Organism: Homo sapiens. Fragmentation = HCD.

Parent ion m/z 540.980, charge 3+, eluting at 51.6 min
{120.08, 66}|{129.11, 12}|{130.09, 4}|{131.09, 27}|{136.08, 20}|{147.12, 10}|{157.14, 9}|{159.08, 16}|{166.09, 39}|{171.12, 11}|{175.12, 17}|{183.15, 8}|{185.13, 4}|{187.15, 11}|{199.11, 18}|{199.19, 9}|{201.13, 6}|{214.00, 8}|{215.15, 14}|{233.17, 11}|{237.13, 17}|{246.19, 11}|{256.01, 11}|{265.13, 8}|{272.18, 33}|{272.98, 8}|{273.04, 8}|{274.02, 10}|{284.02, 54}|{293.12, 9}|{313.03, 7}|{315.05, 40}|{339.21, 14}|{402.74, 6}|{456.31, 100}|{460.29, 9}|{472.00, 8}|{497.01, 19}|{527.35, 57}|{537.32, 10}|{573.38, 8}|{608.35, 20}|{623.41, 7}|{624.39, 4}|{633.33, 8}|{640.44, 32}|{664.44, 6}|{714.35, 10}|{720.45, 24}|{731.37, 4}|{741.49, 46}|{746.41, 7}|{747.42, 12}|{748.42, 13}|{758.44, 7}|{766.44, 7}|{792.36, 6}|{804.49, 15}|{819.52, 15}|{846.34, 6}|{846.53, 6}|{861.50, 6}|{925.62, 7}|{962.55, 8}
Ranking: {"SAPTPIQALTLAPAIR with an M+1 precursor": "less likely, 35%", "SAPTPIQ[Deamidated]ALTLAPAIR": "less likely, 25%"}
A deamidated peptide is hard to tell from a heavier isotope of the unmodified one.
Peak assignments (best match): 758.44: y15-NH3^2